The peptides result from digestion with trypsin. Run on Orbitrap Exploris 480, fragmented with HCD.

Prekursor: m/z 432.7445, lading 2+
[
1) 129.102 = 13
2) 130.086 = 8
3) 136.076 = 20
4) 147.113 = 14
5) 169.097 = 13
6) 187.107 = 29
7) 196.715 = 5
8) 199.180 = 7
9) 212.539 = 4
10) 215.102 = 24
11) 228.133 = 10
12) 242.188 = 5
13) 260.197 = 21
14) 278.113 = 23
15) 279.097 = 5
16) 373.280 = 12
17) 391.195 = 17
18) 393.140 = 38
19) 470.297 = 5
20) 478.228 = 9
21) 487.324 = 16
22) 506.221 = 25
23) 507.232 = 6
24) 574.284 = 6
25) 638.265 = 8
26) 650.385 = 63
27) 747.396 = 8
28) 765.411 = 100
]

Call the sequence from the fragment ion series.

Precursor (2+) at m/z 432.7445: neutral mass 863.474 Da.

y ions read from the C-terminal end; the starting point is water plus a proton (19.018):
y1 147.113: +128.095 = K
y2 260.197: +113.084 = L/I
y3 373.280: +113.083 = L/I
y4 487.324: +114.044 = N
y5 650.385: +163.061 = Y
y6 765.411: +115.026 = D
MH+ minus the last y ion: 99.07 = V

Sequence matched: VDYNLLK (theoretical mass 863.475 Da). The ladders do not distinguish L from I.

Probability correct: 99%
Peak annotations: 129.102 y1-H2O, 130.086 y1-NH3, 136.076 imm Y, 147.113 y1, 187.107 a2, 215.102 b2, 228.133 internal-NL, 260.197 y2, 278.113 internal-YN, 279.097 internal-DY, 373.280 y3, 391.195 internal-YNL, 393.140 internal-DYN, 470.297 y4-NH3, 487.324 y4, 506.221 internal-DYNL, 650.385 y5, 747.396 y6-H2O, 765.411 y6